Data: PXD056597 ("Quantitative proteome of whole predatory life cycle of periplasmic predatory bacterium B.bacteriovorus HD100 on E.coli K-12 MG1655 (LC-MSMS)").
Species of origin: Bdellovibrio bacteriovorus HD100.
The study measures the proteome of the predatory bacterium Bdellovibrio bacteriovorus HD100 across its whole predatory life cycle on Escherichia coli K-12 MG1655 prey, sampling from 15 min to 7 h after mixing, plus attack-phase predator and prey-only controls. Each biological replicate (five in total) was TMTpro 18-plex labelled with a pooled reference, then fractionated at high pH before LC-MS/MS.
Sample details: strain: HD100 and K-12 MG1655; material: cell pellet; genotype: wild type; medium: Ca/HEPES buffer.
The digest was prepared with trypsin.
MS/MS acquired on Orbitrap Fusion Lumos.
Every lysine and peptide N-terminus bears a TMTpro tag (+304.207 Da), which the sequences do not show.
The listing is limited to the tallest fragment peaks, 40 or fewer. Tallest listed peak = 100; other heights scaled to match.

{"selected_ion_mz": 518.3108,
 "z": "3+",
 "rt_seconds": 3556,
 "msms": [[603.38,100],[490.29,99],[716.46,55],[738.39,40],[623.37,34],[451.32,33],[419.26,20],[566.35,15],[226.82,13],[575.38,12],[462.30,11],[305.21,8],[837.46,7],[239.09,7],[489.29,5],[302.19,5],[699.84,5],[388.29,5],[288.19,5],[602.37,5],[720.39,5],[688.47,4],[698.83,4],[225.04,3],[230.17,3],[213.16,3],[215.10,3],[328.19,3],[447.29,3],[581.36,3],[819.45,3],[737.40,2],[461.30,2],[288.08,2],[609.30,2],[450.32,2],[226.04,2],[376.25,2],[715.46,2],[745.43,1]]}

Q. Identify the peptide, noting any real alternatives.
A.
- NAILVDGDK (prob. 99%)

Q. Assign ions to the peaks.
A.
- 213.16: int(LV)
- 215.10: int(VD)
- 288.08: int(DGD)
- 305.21: intact tag
- 328.19: int(LVD)
- 419.26: b1+
- 451.32: y1+
- 462.30: a2+
- 490.29: b2+
- 566.35: y2+
- 575.38: a3+
- 603.38: b3+
- 623.37: y3+
- 688.47: a4+
- 716.46: b4+
- 720.39: y4-H2O+
- 738.39: y4+
- 819.45: y5-H2O+
- 837.46: y5+

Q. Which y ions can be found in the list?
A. y1, y2, y3, y4 and y5.

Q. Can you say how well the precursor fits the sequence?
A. That is an error of -0.8 ppm, since the calculated m/z is 518.3112.

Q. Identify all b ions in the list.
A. b1, b2, b3 and b4.